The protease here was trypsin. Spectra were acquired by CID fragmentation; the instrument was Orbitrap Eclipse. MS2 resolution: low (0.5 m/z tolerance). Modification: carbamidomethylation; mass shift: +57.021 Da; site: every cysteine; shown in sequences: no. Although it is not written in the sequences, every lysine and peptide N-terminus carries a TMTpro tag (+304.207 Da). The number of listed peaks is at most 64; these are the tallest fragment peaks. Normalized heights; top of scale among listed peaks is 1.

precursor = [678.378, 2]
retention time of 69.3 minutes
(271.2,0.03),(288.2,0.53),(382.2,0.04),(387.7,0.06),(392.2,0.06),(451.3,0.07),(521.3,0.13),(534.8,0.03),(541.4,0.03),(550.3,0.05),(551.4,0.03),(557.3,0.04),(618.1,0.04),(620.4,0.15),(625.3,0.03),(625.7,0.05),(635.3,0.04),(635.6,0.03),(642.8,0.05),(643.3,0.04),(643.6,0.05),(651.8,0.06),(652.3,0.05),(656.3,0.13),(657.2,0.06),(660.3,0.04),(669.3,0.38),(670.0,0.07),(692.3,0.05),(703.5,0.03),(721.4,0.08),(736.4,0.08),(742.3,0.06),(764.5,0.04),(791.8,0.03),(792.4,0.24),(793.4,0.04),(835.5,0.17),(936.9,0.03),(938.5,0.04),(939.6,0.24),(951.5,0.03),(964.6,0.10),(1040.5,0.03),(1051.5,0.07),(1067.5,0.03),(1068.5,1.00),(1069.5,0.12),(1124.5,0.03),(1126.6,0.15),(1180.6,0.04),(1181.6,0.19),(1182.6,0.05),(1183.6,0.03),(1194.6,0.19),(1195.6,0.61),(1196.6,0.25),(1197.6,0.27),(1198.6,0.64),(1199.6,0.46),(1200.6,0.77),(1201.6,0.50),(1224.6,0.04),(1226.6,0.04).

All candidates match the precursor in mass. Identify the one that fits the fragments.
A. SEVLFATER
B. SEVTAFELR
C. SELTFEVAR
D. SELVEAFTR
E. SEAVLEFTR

Candidate B, SEVTAFELR.

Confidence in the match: 99%
Matched peaks:
- 271.2: y2-NH3
- 288.2: y2
- 392.2: b1
- 521.3: b2
- 620.4: b3
- 669.3: parent-H2O(2+)
- 703.5: b4-H2O
- 721.4: b4
- 736.4: y6
- 764.5: a5
- 792.4: b5
- 793.4: b5 13C
- 835.5: y7
- 939.6: b6
- 964.6: y8
- 1068.5: b7
- 1069.5: b7 13C
- 1181.6: b8
- 1182.6: b8 13C